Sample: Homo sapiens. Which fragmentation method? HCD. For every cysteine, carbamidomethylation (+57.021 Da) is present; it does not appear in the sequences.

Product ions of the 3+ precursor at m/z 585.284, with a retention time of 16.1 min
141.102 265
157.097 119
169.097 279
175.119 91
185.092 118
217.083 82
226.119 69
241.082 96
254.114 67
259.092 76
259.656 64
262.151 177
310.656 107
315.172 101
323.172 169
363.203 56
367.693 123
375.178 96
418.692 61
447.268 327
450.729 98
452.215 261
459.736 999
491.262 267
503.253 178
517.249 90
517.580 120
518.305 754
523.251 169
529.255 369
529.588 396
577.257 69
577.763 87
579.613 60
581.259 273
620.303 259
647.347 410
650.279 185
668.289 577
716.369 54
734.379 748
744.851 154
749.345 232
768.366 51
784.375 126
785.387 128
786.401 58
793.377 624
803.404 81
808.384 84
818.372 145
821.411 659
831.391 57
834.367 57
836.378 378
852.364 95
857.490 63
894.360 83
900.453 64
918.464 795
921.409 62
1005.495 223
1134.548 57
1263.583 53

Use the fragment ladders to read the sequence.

The precursor's neutral mass is 1752.830 Da, given m/z 585.284 and charge 3+.

y ladder, read from the C-terminal end, beginning with water plus a proton (19.018):
y ion 447.268: +428.250 = a stretch of undetermined residues
y ion 518.305: +71.037 = A
y ion 647.347: +129.042 = E
y ion 734.379: +87.032 = S
y ion 821.411: +87.032 = S
y ion 918.464: +97.053 = P
y ion 1005.495: +87.031 = S
y ion 1134.548: +129.053 = E
y ion 1263.583: +129.035 = E
From the end of the y ladder to the whole peptide (MH+): 490.25 = a stretch of undetermined residues

b ions in order from the N-terminus, measured from a proton (1.007):
b2 169.097: +168.090 = a gap that fits A + P (order open)
b4 363.203: +194.106 = a gap consistent with P + P
b5 491.262: +128.059 = Q
b6 620.303: +129.041 = E
b7 749.345: +129.042 = E
b8 836.378: +87.033 = S

From these steps alone: [168.090][194.106]QEESPSSEA[428.250].

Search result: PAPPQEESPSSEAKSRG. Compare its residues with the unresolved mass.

168.090 = PA (calculated 168.090)
194.106 = PP (calculated 194.106)
428.250 = KSRG (calculated 428.250)
Total: 1752.828 Da calculated, 1752.830 Da from the precursor.

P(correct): 0.99
Labelled peaks:
141.102  a2
157.097  internal SP-CO
169.097  b2
185.092  internal SP
217.083  internal ES
226.119  internal PQ
241.082  internal EE-H2O
259.092  internal EE
259.656  y5²⁺
315.172  y6-H2O²⁺
323.172  internal PPQ
363.203  b4
367.693  y7²⁺
447.268  y4
450.729  y9-H2O²⁺
452.215  internal PPQE
459.736  y9²⁺
491.262  b5
503.253  y10²⁺
518.305  y5
529.255  y15³⁺
529.588  y15³⁺+i
579.613  precursor-NH3³⁺
581.259  internal PPQEE
620.303  b6
647.347  y6
668.289  internal PPQEES
716.369  y7-H2O
734.379  y7
744.851  y14²⁺
749.345  b7
784.375  y15-H2O²⁺
793.377  y15²⁺
803.404  y8-H2O
808.384  a8
818.372  b8-H2O
821.411  y8
831.391  b16-NH3²⁺
836.378  b8
900.453  y9-H2O
918.464  y9
1005.495  y10
1134.548  y11
1263.583  y12